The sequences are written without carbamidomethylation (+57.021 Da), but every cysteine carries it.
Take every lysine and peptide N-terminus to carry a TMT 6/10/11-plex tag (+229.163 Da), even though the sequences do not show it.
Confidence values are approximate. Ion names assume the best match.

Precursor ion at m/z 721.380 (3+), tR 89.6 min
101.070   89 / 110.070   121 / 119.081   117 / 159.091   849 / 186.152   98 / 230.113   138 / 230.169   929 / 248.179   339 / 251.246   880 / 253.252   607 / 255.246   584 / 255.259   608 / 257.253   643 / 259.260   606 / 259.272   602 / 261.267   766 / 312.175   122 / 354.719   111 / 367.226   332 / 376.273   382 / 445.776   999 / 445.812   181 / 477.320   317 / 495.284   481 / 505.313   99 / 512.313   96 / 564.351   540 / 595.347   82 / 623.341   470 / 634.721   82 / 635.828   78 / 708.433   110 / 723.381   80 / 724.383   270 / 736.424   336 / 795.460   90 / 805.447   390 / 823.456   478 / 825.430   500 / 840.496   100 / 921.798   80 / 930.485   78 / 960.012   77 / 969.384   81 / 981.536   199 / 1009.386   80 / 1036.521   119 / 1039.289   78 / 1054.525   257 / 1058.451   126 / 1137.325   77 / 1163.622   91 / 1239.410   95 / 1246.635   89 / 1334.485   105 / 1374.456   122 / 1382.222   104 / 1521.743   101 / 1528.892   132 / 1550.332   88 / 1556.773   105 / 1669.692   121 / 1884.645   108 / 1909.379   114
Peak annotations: immonium Q 101.070 | immonium H 110.070 | immonium W 159.091 | intact tag 230.169 | b3++ 312.175 | b1 367.226 | y1 376.273 | y2 477.320 | b2 495.284 | y3 564.351 | a3 595.347 | b3 623.341 | a4 708.433 | y4 724.383 | b4 736.424 | a5 795.460 | b5-H2O 805.447 | b5 823.456 | y5 825.430 | y7-H2O 1036.521 | y7 1054.525
Top hit: HQQLSWVTQTCSTK (0.99)
Mods: only the fixed ones; Molecular formula: C88[13C]8H154N24[15N]2O28S; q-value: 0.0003; Protein: Meckel syndrome type 1 protein (MGAL_10B081071, A0A8B6EQW3); Residues: 339-352; Neutral mass: 2161.118 Da; Order taken from the database: W6-V7, T8-Q9

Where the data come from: The material is from Mytilus galloprovincialis. The study tests how two cryoprotectants, dimethyl sulfoxide and ethylene glycol, affect Mediterranean mussel oocytes, either alone with flash freezing or followed by monitored slow freezing, against seawater controls. Oocytes from four females were split into five treatments. The 20 samples were TMT-labelled and pooled, so each run holds a mix of conditions. Experimental condition: material: oocytes; multiplexed conditions: seawater control, DMSO 1.5 M, ethylene glycol 1.5 M, each cryoprotectant with flash freezing or monitored slow freezing; fraction: 7. Enzyme: trypsin. Acquisition instrument: LTQ Orbitrap Elite.